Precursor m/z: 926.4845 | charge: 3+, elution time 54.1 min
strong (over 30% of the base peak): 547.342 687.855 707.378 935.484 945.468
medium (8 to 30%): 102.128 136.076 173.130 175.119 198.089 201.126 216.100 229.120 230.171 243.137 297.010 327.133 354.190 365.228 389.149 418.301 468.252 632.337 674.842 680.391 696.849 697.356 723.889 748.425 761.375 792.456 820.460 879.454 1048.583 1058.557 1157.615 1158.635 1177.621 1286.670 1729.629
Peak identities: 175.119 -> y1 +R, 632.337 -> y5, 761.375 -> y6 +E, 945.468 -> y8 +PS, 1058.557 -> y9 +L, 1157.615 -> y10 +V, 1286.670 -> y11 +E, 418.301 -> b1 +[TMTpro]-L, 547.342 -> b2 +E, 707.378 -> b3 +C[Carbamidomethyl], 820.460 -> b4 +L, 935.484 -> b5 +D, 1048.583 -> b6 +L, 1177.621 -> b7 +E, 173.130 -> internal TV-CO, 198.089 -> internal NT-H2O, 201.126 -> internal TV, 216.100 -> internal NT, 229.120 -> internal LD, 243.137 -> internal LE, 389.149 -> internal C[Carbamidomethyl]LD
Best match: [TMTpro]-LEC[Carbamidomethyl]LDLENTVEVLPSESLQER, 0.99
Modifications: a TMTpro tag on the N-terminus and carbamidomethylation on C3
Chemical formula: C112[13C]7H198N28[15N]2O43S
Calculated monoisotopic mass: 2776.4125 Da
Share of listed intensity explained: 69%
Bond coverage: 14 of 20
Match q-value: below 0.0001
From protein: Junctional cadherin 5-associated protein (Jcad, Q5DTX6)
Precursor neutral mass: 2776.432 Da
Residues the ladder does not order: N8-V10, P14-S15, S17-E20

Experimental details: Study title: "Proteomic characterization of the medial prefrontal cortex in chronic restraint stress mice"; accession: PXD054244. Sampled organism(s): Mus musculus. Sample conditions: material: medial prefrontal cortex. enzyme=trypsin. Spectra from Orbitrap Fusion Lumos.